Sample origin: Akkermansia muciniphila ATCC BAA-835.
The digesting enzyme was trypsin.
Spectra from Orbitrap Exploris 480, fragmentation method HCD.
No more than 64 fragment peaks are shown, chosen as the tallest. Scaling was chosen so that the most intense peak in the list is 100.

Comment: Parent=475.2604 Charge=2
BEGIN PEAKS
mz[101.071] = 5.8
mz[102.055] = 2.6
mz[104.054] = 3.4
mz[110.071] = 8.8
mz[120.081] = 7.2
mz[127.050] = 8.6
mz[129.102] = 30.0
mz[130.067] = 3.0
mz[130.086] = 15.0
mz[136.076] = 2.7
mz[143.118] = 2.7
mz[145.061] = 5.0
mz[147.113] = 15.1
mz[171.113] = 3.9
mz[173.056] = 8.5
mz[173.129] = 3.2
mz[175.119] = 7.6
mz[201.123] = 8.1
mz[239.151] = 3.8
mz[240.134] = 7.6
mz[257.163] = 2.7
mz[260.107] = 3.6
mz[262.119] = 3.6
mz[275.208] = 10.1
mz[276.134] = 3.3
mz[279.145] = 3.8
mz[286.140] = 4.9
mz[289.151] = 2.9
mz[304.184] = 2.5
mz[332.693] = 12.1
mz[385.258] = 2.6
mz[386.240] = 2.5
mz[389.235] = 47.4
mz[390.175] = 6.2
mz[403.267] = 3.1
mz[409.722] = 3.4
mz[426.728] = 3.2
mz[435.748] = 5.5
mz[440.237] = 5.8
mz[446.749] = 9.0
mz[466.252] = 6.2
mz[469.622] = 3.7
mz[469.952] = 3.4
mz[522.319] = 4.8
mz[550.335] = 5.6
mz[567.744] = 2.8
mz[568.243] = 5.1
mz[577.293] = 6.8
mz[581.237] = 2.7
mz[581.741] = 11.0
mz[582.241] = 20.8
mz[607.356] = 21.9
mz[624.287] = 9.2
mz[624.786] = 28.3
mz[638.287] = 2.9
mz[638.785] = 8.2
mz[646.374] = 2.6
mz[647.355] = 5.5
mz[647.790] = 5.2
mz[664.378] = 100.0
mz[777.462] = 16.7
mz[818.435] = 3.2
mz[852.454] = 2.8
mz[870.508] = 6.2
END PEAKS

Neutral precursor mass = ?
First m/z − 1.00728, then × 2: 948.506 Da.

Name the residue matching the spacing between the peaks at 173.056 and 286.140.
The two peaks differ by 113.084; this matches leucine or isoleucine (L/I), residue mass 113.084.

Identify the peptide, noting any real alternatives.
{"GDLGGFQKK": "99%"}

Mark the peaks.
101.071 -> Q immonium, 120.081 -> F immonium, 129.102 -> y(1)-H2O, 130.086 -> y(1)-NH3, 143.118 -> int. LG-CO, 145.061 -> a(2), 147.113 -> y(1), 171.113 -> int. LG, 173.056 -> b(2), 257.163 -> int. QK, 262.119 -> int. GGF, 275.208 -> y(2), 276.134 -> int. FQ, 286.140 -> b(3), 304.184 -> y(5)²⁺, 332.693 -> y(6)²⁺, 385.258 -> y(3)-H2O, 386.240 -> y(3)-NH3, 389.235 -> y(7)²⁺, 390.175 -> int. GGFQ, 403.267 -> y(3), 446.749 -> y(8)²⁺, 466.252 -> prec-H2O²⁺, 550.335 -> y(4), 607.356 -> y(5), 647.355 -> y(6)-NH3, 664.378 -> y(6), 777.462 -> y(7)

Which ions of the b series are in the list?
b2 and b3.

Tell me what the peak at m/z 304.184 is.
For m/z 304.184, the assignment is y(5)²⁺: the last 5 residues (GFQKK), charge 2+.

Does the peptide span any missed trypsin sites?
1, on the C-terminal side of K8.

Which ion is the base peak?
The m/z 664.378 peak is y(6), meaning the last 6 residues (GGFQKK), charge 1+.